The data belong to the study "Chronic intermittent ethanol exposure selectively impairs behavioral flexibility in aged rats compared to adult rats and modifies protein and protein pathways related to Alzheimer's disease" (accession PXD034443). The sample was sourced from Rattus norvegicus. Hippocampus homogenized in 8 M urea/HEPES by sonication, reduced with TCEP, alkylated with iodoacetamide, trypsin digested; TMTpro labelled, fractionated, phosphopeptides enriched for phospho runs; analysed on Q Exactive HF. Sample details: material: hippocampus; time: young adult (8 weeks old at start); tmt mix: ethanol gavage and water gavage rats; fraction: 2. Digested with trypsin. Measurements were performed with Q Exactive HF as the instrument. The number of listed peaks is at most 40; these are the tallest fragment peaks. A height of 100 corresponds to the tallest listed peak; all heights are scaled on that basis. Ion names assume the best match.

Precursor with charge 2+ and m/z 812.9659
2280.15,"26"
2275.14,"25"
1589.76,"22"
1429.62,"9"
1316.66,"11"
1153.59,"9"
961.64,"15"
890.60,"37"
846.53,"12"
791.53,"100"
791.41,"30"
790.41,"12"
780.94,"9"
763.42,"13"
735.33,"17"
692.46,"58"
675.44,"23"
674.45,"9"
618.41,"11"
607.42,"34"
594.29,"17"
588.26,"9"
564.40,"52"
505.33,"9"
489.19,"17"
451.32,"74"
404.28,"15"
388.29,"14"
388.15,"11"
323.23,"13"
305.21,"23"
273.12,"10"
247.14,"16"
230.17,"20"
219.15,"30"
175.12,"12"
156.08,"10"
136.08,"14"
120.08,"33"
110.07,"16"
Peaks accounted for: y4 at 791.53 | y1 at 451.32 | y3 at 692.46 | y2 at 564.40 | y5 at 890.60 | immonium F at 120.08 | a2 at 219.15 | cleaved tag at 305.21 | y3-NH3 at 675.44 | b7 at 735.33 | b2 at 247.14 | y6 at 961.64 | internal-DSNA at 388.15 | internal-SNA at 273.12 | y3-H2O at 674.45
Possible identities:
1) FVTDSNAVVQLK[+304.2071] - 0.99
Modifications: a TMTpro tag on K12
Bonds covered: 7 of 11
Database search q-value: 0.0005
Source protein: Cytoskeleton-associated protein 5 (Ckap5, A0A8I6ALB1)
Species: Rattus norvegicus
Residues the ladder does not order: F1-V2, T3-N6